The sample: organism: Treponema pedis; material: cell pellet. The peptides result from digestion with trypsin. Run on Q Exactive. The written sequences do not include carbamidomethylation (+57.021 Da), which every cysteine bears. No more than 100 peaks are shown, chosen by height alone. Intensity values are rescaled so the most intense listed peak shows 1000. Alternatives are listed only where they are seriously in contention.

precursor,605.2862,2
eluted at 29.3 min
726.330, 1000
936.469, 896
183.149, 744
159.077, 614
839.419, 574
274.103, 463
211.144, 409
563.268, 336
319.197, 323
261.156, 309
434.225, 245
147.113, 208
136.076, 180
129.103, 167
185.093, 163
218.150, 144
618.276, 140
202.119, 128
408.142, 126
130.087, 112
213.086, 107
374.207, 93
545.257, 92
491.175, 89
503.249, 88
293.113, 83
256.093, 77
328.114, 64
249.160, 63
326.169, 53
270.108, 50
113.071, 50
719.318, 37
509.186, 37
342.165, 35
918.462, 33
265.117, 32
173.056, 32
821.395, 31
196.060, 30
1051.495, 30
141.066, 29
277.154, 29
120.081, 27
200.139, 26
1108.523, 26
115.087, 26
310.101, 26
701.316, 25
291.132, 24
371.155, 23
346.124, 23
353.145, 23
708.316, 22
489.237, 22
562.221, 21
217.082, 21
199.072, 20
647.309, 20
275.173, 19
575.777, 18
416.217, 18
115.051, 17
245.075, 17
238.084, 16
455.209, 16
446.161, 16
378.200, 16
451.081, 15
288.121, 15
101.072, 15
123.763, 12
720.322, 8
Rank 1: TGDPLYEDTAK
Reliability: 99%
Calculated mass: 1208.5561 Da | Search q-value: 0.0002 | Protein match: Filament protein A (cfpA, S6A2D1) | Location: 368-378 | Order not fixed by the main ion series: none
Matched peaks:
147.113	y(1)
218.150	y(2)
319.197	y(3)
434.225	y(4)
563.268	y(5)
726.330	y(6)
839.419	y(7)
936.469	y(8)
1051.495	y(9)
1108.523	y(10)
159.077	b(2)
274.103	b(3)
371.155	b(4)
647.309	b(6)
129.103	y(1)-H2O
130.087	y(1)-NH3
200.139	y(2)-H2O
416.217	y(4)-H2O
545.257	y(5)-H2O
708.316	y(6)-H2O
918.462	y(8)-H2O
141.066	b(2)-H2O
256.093	b(3)-H2O
353.145	b(4)-H2O
173.056	internal GD
183.149	internal PL-CO
185.093	internal DP-CO
199.072	internal DT-H2O
211.144	internal PL
213.086	internal DP
217.082	internal DT
245.075	internal ED
249.160	internal LY-CO
265.117	internal YE-CO
270.108	internal GDP
277.154	internal LY
288.121	internal DTA
293.113	internal YE
326.169	internal DPL
328.114	internal EDT-H2O
346.124	internal EDT
374.207	internal PLY
408.142	internal YED
489.237	internal DPLY
503.249	internal PLYE
509.186	internal YEDT
618.276	internal PLYED
136.076	imm Y